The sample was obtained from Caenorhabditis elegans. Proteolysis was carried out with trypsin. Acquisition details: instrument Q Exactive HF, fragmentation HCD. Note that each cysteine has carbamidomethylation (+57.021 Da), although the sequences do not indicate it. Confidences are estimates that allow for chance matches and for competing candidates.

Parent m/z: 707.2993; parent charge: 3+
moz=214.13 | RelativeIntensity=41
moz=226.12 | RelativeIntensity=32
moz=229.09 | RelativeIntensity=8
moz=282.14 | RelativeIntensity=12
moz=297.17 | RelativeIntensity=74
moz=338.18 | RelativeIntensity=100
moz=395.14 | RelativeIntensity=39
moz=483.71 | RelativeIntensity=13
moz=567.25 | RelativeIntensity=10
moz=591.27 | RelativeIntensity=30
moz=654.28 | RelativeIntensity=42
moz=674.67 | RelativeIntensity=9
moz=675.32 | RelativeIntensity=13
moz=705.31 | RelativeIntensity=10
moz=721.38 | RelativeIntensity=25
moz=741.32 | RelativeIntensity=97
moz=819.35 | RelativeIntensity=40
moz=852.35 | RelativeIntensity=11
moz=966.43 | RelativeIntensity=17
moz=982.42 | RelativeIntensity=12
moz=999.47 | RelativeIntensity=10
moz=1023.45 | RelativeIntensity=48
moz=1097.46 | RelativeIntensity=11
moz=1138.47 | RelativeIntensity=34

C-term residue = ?
Arginine (R)

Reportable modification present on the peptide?
Yes, it carries phosphorylation on T3.

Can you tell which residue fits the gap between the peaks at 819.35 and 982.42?
That is a gap of 163.07, so it matches tyrosine (Y) (residue mass 163.06).

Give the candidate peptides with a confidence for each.
RGT[Phospho]PVNNYDGPQSSNDYR (confidence 0.99)

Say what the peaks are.
y2 = 338.18, y4 = 567.25, y5 = 654.28, y6 = 741.32, y8 = 966.43, y8^2 = 483.71, y9 = 1023.45, y10 = 1138.47, b2 = 214.13, b3 = 395.14, b5 = 591.27, b6 = 705.31, b7 = 819.35, b8 = 982.42, y7-NH3 = 852.35, b3-H3PO4 = 297.17, b7-H3PO4 = 721.38, b9-H3PO4 = 999.47, PQ internal = 226.12, NN internal = 229.09

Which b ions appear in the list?
b2, b3, b5, b6, b7 and b8.

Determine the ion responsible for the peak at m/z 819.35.
m/z 819.35 is identified as b7, representing the first 7 residues (RGTPVNN), charge 1+.

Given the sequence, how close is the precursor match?
The calculated m/z comes out at 707.2992, for an error of +0.2 ppm.

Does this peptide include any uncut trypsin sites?
The enzyme failed to cut after R1, giving a count of 1.